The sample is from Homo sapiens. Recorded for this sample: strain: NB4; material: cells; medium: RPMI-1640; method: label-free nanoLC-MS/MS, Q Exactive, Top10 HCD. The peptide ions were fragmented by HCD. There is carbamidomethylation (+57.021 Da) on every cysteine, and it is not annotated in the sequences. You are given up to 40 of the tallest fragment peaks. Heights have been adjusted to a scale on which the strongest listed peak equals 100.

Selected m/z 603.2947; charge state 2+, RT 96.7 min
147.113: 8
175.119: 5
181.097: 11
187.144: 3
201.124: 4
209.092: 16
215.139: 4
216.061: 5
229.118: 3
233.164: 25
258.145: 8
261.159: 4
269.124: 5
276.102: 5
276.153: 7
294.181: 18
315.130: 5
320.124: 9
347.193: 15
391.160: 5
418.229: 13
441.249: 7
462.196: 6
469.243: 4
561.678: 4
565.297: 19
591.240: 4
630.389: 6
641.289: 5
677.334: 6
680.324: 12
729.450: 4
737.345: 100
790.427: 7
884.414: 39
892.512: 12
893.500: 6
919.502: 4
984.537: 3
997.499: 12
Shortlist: {"[Gln->pyro-Glu]-QPLFGDFAAEK": "99%"}
Modifications: cyclisation to pyroglutamate on the N-terminus | Calculated mass: 1204.5764 Da | Share of listed intensity explained: 77% | Source protein: Ribosome biogenesis regulatory protein homolog (RRS1, Q15050) | Protein's organism: Homo sapiens
Annotation: y7 (737.345) | y8 (884.414) | internal-LF-CO (233.164) | y5 (565.297) | a3 (294.181) | b2 (209.092) | y3 (347.193) | y4 (418.229) | y6 (680.324) | y9 (997.499) | a2 (181.097) | internal-FGD (320.124) | y1 (147.113) | y2-H2O (258.145) | y2 (276.153) | a4 (441.249) | internal-GDFA (391.160) | b6 (641.289) | internal-LF (261.159) | b4 (469.243)